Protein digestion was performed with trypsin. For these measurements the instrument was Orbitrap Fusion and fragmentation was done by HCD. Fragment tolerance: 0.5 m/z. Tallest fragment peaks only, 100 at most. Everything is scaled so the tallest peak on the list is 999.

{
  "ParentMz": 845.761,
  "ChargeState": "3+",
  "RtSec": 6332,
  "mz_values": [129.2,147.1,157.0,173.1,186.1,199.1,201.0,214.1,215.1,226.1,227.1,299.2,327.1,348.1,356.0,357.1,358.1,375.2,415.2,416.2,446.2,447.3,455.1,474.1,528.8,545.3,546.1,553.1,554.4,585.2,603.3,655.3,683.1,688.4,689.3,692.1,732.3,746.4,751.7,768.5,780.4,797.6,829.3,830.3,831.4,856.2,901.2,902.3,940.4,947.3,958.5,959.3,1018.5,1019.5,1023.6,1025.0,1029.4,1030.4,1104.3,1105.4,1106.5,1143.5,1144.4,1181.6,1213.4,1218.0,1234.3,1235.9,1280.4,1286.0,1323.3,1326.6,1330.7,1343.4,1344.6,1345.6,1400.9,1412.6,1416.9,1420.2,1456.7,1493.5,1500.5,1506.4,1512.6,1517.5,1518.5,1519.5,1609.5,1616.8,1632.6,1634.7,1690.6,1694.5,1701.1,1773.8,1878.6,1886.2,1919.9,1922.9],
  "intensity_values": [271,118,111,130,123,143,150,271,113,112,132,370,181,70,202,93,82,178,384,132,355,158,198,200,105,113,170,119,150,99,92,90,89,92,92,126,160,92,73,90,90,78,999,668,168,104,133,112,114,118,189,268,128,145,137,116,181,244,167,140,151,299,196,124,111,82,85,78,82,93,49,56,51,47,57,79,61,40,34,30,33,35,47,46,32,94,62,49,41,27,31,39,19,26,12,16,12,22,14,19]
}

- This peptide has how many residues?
  24 residues long.

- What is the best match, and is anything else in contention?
  GVGLFPSNFVSSSLNAEPEEVVEK
Match confidence: high
Alternatives: none close

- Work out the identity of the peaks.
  {"147.1": "y1", "375.2": "y3", "603.3": "y5", "732.3": "y6", "829.3": "y7", "415.2": "y7(2+)", "958.5": "y8", "1029.4": "y9", "1143.5": "y10", "1343.4": "y12", "1517.5": "y14", "1616.8": "y15", "157.0": "b2", "214.1": "b3", "327.1": "b4", "1018.5": "b10", "585.2": "y5-H2O", "940.4": "y8-H2O", "1326.6": "y12-NH3", "1412.6": "y13-H2O", "1500.5": "y14-NH3", "901.2": "b9-H2O", "780.4": "b16-H2O(2+)", "186.1": "a3", "299.2": "a4", "446.2": "a5", "129.2": "a2 or y1-H2O", "474.1": "y4 or b5", "553.1": "b6-H2O or b11(2+)", "830.3": "y7 iso1", "1144.4": "y10 iso1", "1518.5": "y14 iso1"}

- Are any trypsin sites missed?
  Count: 0.

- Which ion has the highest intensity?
  At m/z 829.3: y7, corresponding to the last 7 residues (PEEVVEK), charge 1+.

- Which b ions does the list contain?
  b2, b3, b4 and b10.

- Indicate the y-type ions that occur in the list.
  y1, y3, y5, y6, y7, y8, y9, y10, y12, y14 and y15.